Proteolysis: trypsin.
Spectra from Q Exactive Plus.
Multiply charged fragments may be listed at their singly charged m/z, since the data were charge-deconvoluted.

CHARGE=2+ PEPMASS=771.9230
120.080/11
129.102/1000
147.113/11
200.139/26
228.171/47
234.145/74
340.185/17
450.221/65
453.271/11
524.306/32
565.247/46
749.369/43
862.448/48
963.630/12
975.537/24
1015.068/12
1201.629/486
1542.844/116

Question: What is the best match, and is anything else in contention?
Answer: GGVKPEIIAIDSESK (99%)

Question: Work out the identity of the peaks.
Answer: y_1+ 147.113 | y_2+ 234.145 | y_4+ 450.221 | y_5+ 565.247 | y_7+ 749.369 | y_8+ 862.448 | y_9+ 975.537 | y_11+ 1201.629 | y_1-H2O+ 129.102 | precursor+ 1542.844 | int(PEI) 340.185 | int(PEII) 453.271 | int(PEIIA) 524.306

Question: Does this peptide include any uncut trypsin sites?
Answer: No.

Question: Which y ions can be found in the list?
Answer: y1, y2, y4, y5, y7, y8, y9 and y11.

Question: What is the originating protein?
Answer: DUF218 domain-containing protein (NVIE_013080, A0A060HJ41), residues 76 to 90.

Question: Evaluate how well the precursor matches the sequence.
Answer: +0.9 ppm, based on a calculated m/z of 771.9223.